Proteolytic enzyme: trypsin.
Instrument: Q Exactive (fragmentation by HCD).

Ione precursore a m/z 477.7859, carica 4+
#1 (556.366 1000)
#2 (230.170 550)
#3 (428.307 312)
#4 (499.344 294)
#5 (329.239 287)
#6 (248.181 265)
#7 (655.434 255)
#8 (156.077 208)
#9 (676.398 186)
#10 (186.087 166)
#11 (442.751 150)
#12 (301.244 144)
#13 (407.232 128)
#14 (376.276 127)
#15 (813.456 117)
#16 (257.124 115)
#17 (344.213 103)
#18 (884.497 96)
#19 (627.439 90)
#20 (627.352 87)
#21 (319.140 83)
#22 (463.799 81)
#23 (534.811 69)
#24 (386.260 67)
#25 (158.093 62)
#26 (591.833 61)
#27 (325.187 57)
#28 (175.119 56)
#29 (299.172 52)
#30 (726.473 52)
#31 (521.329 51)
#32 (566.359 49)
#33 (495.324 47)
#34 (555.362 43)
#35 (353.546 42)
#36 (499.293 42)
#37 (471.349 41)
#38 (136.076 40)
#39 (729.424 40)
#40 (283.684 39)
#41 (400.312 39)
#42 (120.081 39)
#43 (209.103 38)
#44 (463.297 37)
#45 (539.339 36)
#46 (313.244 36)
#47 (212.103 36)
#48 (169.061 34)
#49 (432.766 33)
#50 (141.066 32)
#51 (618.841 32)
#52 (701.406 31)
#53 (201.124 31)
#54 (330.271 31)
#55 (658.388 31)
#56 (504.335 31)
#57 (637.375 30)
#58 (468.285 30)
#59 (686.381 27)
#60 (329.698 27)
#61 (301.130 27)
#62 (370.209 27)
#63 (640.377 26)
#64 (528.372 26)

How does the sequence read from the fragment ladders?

In neutral form, the 4+ precursor at m/z 477.7859 has a mass of 1907.114 Da.

y series, read from the C-terminus, starting from water plus a proton (19.018):
y1 156.077: +137.059 = H
y2 319.140: +163.063 = Y
y3 676.398: +357.258 = K(+229.16)
y4 813.456: +137.058 = H
y5 884.497: +71.041 = A
Step from the last y ion to MH+: 1023.62 = a gap that this step does not resolve

The b series is read from the N-terminus and starts from a proton (1.007):
b1 329.239: +328.232 = V with the terminal +229.16
b2 428.307: +99.068 = V
b3 499.344: +71.037 = A
b4 556.366: +57.022 = G
b5 655.434: +99.068 = V
b6 726.473: +71.039 = A

From b 726.473, y 884.497 and the neutral mass: 298.16 = a gap that this step does not resolve

What the steps support is [+229.1629]-VVAGVA{298.16}AHK[+229.1629]YH; they leave the rest open.

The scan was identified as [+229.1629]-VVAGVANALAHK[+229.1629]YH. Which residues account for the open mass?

298.16: NAL, 298.164 by calculation
The peptide's calculated mass is 1907.115 Da.

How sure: secure, 99%
Fragment matches: {"136.076": "imm(Y)", "156.077": "y1", "158.093": "internal AN-CO", "186.087": "internal AN", "209.103": "internal AH", "230.170": "whole tag", "257.124": "internal ANA", "299.172": "internal NAL", "301.130": "y2-H2O", "301.244": "a1", "319.140": "y2", "329.239": "b1", "370.209": "internal ANAL", "400.312": "a2", "407.232": "y4++", "428.307": "b2", "442.751": "y5++", "471.349": "a3", "495.324": "internal HK[+229.1629]", "499.293": "y6++", "499.344": "b3", "521.329": "internal K[+229.1629]Y", "528.372": "a4", "534.811": "y7++", "556.366": "b4", "566.359": "internal AHK[+229.1629]", "591.833": "y8++", "618.841": "y9-NH3++", "627.352": "y9++", "627.439": "a5", "655.434": "b5", "658.388": "y3-H2O", "676.398": "y3", "726.473": "b6", "729.424": "internal AHK[+229.1629]Y", "813.456": "y4", "884.497": "y5"}